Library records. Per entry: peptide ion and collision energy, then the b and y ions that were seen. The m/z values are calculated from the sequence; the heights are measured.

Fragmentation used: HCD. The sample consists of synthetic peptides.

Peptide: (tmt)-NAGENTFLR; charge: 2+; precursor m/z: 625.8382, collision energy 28
175.119 [100] (y1), 288.203 [9] (y2), 344.213 [44] (b1), 415.250 [24] (b2), 435.271 [4] (y3),
472.272 [4] (b3), 536.319 [5] (y4), 601.314 [39] (b4), 650.362 [38] (y5), 715.357 [11] (b5),
816.405 [33] (b6), 836.426 [18] (y7), 907.463 [23] (y8), 963.473 [35] (b7), 1076.557 [28] (b8)

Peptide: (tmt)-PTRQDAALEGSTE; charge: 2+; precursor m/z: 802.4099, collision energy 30
148.060 [11] (y1), 249.108 [33] (y2), 336.140 [5] (y3), 393.162 [5] (y4), 428.271 [3] (b2),
449.751 [9] (b6++), 485.269 [18] (b7++), 522.204 [11] (y5), 541.811 [32] (b8++), 584.372 [3] (b3),
606.333 [100] (b9++), 634.843 [36] (b10++), 678.359 [61] (b11++), 712.430 [2] (b4), 728.883 [40] (b12++),
777.362 [9] (y8), 827.457 [35] (b5), 898.494 [8] (b6), 969.531 [16] (b7), 1082.616 [24] (b8),
1211.658 [25] (b9), 1268.680 [15] (b10), 1355.712 [11] (b11)

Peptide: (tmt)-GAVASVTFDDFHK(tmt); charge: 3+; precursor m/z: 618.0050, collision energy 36
120.081 [46] (imm(F)), 257.171 [66] (y2++), 330.705 [17] (y3++), 358.229 [5] (b2), 376.276 [100] (y1),
388.219 [6] (y4++), 445.732 [6] (y5++), 457.297 [24] (b3), 513.335 [54] (y2), 519.266 [6] (y6++),
528.334 [42] (b4), 569.790 [4] (y7++), 615.366 [79] (b5), 660.403 [20] (y3), 714.435 [37] (b6),
775.430 [16] (y4), 815.482 [28] (b7), 890.457 [23] (y5), 1037.525 [16] (y6), 1077.578 [13] (b9),
1138.573 [12] (y7), 1192.605 [29] (b10), 1339.673 [5] (b11)

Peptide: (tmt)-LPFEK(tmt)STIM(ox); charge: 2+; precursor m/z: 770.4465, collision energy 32
166.053 [6] (y1), 279.137 [2] (y2), 343.254 [100] (b1), 440.307 [2] (b2), 537.342 [7] (b5++),
580.858 [9] (b6++), 587.375 [3] (b3), 599.323 [14] (y8++), 631.381 [50] (b7++), 687.924 [63] (b8++),
716.418 [21] (b4), 824.475 [6] (y5), 953.518 [3] (y6), 1073.676 [2] (b5), 1100.586 [3] (y7),
1197.639 [70] (y8), 1261.756 [2] (b7)

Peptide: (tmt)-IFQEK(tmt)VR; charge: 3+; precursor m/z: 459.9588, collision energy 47
175.119 [100] (y1), 274.187 [12] (y2), 316.226 [8] (y3++), 343.254 [89] (b1), 380.748 [2] (y4++),
444.777 [2] (y5++), 490.323 [38] (b2), 518.311 [8] (y6++), 552.845 [4] (b5++), 602.379 [3] (b6++),
618.381 [17] (b3), 631.445 [2] (y3), 747.424 [12] (b4), 760.488 [2] (y4), 888.546 [2] (y5),
1035.615 [5] (y6)

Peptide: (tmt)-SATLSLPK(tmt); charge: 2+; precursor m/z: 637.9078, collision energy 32
317.202 [17] (b1), 376.276 [8] (y1), 388.239 [16] (b2), 473.328 [100] (y2), 489.287 [23] (b3),
586.413 [14] (y3), 602.371 [23] (b4), 673.445 [29] (y4), 689.403 [43] (b5), 786.529 [12] (y5),
802.487 [43] (b6), 887.576 [13] (y6), 958.613 [11] (y7)

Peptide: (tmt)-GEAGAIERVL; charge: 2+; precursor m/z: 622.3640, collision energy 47
132.102 [4] (y1), 231.170 [9] (y2), 287.192 [13] (b1), 387.271 [22] (y3), 416.234 [27] (b2),
487.271 [14] (b3), 507.283 [8] (b8++), 544.293 [58] (b4), 615.330 [100] (b5), 629.398 [2] (y5),
700.435 [9] (y6), 728.414 [20] (b6), 757.457 [4] (y7), 828.494 [12] (y8), 857.457 [11] (b7),
957.536 [2] (y9)

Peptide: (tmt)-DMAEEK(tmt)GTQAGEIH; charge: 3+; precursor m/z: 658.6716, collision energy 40
156.077 [100] (y1), 269.161 [9] (y2), 345.197 [14] (b1), 455.225 [1] (y4), 476.238 [4] (b2),
547.275 [6] (b3), 581.813 [4] (b6++), 610.323 [3] (b7++), 660.847 [7] (b8++), 676.317 [5] (b4),
724.876 [11] (b9++), 760.395 [5] (b10++), 788.906 [11] (b11++), 805.360 [3] (b5), 853.427 [17] (b12++),
909.969 [2] (b13++)

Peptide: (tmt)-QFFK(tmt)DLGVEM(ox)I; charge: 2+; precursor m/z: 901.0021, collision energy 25
279.137 [9] (y2), 358.229 [7] (b1), 408.180 [9] (y3), 505.297 [10] (b2), 562.829 [100] (b5++),
564.270 [5] (y5), 619.371 [27] (b6++), 647.882 [17] (b7++), 652.366 [9] (b3), 677.354 [23] (y6),
697.416 [48] (b8++), 761.937 [89] (b9++), 835.455 [51] (b10++), 1009.624 [5] (b4), 1124.651 [19] (b5),
1393.824 [4] (b8)